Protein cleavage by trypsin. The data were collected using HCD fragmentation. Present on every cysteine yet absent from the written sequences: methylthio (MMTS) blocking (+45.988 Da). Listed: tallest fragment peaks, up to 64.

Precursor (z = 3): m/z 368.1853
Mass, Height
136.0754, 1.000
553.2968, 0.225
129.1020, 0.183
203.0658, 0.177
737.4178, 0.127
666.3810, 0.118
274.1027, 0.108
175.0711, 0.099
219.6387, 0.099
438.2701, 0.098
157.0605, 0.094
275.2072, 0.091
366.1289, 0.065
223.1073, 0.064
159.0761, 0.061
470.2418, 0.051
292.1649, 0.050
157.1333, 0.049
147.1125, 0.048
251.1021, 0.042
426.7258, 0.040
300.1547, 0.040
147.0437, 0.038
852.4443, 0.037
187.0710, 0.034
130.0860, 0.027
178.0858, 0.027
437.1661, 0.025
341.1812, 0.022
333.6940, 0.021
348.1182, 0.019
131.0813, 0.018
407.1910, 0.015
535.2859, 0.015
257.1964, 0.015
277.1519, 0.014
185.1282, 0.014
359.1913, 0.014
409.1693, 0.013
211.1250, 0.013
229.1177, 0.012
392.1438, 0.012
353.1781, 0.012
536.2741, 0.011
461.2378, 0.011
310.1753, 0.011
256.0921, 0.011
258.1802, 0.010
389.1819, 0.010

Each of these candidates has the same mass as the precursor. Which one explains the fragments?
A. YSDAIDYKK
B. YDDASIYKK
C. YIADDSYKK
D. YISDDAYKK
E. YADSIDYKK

Answer: A

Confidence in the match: firm
Assigned peaks: y1-H2O = 129.1020; y1-NH3 = 130.0860; Y immonium = 136.0754; y1 = 147.1125; int(AI-CO) = 157.1333; int(DA-CO) = 159.0761; int(SD-CO) = 175.0711; int(AI) = 185.1282; int(DA) = 187.0710; int(SD) = 203.0658; y3-NH3^2 = 211.1250; y3^2 = 219.6387; a2 = 223.1073; int(ID) = 229.1177; b2 = 251.1021; int(SDA-H2O) = 256.0921; y2-H2O = 257.1964; y2-NH3 = 258.1802; int(SDA) = 274.1027; y2 = 275.2072; y4^2 = 277.1519; int(YK) = 292.1649; int(DAI) = 300.1547; y5^2 = 333.6940; b3-H2O = 348.1182; b3 = 366.1289; int(DYK) = 407.1910; a4 = 409.1693; y7^2 = 426.7258; b4 = 437.1661; y3 = 438.2701; y8-H2O^2 = 461.2378; y8^2 = 470.2418; y4-H2O = 535.2859; y4-NH3 = 536.2741; y4 = 553.2968; y5 = 666.3810; y6 = 737.4178; y7 = 852.4443